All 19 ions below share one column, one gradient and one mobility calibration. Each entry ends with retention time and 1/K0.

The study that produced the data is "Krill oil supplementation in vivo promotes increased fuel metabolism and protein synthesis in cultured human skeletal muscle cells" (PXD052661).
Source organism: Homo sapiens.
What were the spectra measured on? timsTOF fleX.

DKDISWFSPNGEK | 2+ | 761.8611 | 24.4 min | 0.925
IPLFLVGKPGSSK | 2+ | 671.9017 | 47.3 min | 0.904
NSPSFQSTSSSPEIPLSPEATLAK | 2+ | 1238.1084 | 35.7 min | 1.172
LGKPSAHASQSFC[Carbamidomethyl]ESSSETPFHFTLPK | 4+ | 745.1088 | 28.5 min | 0.927
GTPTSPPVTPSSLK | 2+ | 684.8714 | 20.0 min | 0.886
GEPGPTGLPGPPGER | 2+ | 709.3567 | 20.4 min | 0.865
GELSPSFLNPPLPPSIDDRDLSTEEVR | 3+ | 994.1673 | 44.8 min | 0.950
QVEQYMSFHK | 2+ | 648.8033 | 13.6 min | 0.862
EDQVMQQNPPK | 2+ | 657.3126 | 10.0 min | 0.859
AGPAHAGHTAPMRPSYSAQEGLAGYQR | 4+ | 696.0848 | 15.0 min | 0.881
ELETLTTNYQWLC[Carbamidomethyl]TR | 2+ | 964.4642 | 38.7 min | 1.050
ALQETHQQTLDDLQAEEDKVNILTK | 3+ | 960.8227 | 31.1 min | 0.962
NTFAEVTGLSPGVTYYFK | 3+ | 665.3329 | 44.8 min | 0.899
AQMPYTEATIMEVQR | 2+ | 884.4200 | 30.6 min | 1.016
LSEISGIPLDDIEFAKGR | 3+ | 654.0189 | 31.9 min | 0.856
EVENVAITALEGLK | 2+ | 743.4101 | 41.3 min | 0.921
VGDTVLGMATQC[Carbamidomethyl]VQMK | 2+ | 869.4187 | 33.1 min | 1.025
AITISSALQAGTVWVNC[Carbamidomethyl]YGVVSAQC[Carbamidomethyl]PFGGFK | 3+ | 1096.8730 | 57.9 min | 0.994
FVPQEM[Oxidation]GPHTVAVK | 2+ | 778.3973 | 14.8 min | 0.968